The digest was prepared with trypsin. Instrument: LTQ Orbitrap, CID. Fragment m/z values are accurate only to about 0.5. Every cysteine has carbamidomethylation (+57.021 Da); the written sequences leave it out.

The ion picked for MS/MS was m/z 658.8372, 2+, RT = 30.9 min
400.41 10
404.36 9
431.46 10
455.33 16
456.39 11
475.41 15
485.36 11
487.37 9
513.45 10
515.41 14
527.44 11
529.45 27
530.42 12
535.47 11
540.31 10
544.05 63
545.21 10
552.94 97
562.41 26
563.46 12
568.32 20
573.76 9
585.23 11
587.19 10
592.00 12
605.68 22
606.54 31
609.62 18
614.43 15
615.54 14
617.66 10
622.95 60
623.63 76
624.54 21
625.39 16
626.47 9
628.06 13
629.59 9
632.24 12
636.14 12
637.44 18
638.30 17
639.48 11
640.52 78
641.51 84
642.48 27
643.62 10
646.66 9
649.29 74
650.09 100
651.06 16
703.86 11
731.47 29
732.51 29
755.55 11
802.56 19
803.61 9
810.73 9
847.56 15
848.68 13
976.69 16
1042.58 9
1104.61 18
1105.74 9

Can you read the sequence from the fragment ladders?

From precursor m/z 658.8372 and charge 2+, the neutral mass comes to 1315.660 Da.

Take water plus a proton (19.018) as the start and read the y series from the C-terminus:
y 404.36: +385.34 = an unread stretch
y 475.41: +71.05 = A
y 562.41: +87.00 = S
y 732.51: +170.10 = a gap that fits A + V, or G + L/I (order open)
y 847.56: +115.05 = D
y 976.69: +129.13 = E
y 1104.61: +127.92 = K/Q
Going from the last y ion to the whole peptide (MH+): 212.06 = a gap that fits D + P, or L/I + V (order open)

We read the b series from the N-terminus, starting from a proton (1.007):
b 755.55: +754.54 = an unread stretch
b 1042.58: +287.03 = a gap that fits M + R, or T + W (order open)
Remaining mass between the last b ion and MH+ - H2O: 256.08 = a mass that would fit K/Q + K/Q

Between the cleavages of b 1042.58 and y 404.36, by the precursor mass: 129.27 = E

What the steps support is [gap 212.06](K/Q)ED[gap 170.10]SAE[gap 256.08]; they leave the rest open.

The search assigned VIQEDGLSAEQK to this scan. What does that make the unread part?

- VI: calculated 212.152, observed 212.06
- GL: calculated 170.106, observed 170.10
- QK: calculated 256.154, observed 256.08
The peptide's calculated mass is 1315.662 Da.

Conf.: confident, 99%
Explained peaks: y3 at 404.36, y4 at 475.41, y10-H2O²⁺ at 544.05, y10²⁺ at 552.94, y5 at 562.41, y5 M+1 at 563.46, b5-NH3 at 568.32, y11²⁺ at 609.62, parent-H2O²⁺ at 650.09, y7 at 732.51, b7 at 755.55, y8 at 847.56, y9 at 976.69, b10 at 1042.58, y10 at 1104.61, y10 M+1 at 1105.74